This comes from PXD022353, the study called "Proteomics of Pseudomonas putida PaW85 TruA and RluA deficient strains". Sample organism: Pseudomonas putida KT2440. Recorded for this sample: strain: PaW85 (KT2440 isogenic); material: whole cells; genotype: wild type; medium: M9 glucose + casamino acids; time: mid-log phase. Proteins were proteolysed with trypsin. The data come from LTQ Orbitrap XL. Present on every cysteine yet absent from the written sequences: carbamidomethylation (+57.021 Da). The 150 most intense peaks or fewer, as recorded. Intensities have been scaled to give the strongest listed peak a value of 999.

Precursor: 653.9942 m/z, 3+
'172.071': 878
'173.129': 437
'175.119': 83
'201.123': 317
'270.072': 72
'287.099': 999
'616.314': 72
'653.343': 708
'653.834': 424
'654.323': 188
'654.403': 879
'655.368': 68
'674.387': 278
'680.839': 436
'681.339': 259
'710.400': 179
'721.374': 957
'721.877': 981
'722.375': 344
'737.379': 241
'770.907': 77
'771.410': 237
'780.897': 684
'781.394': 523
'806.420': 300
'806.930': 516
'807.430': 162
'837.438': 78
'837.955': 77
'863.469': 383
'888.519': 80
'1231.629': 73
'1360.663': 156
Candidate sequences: {"NGDISIENNDTIEELRK": "secure"}
Modifications: none
Chemical formula: C80H134N24O33
Precursor error: +3.2 ppm
Backbone bonds with an ion: 8 of 16
Protein match: dGMP, dTMP, dhydroxyCMP kinase (PP_1964, Q88LG8)
Protein positions: 239-255
Species: Pseudomonas putida
Precursor neutral mass: 1958.961 Da
Assigned peaks: 172.071 [b2], 173.129 [internal IS-CO], 201.123 [internal IS], 270.072 [b3-NH3], 287.099 [b3], 616.314 [y10^2], 674.387 [y5], 680.839 [y11^2], 681.339 [y11^2 M+1], 737.379 [y12^2], 780.897 [y13^2], 781.394 [y13^2 M+1], 837.438 [y14^2], 888.519 [y7], 1231.629 [y10], 1360.663 [y11]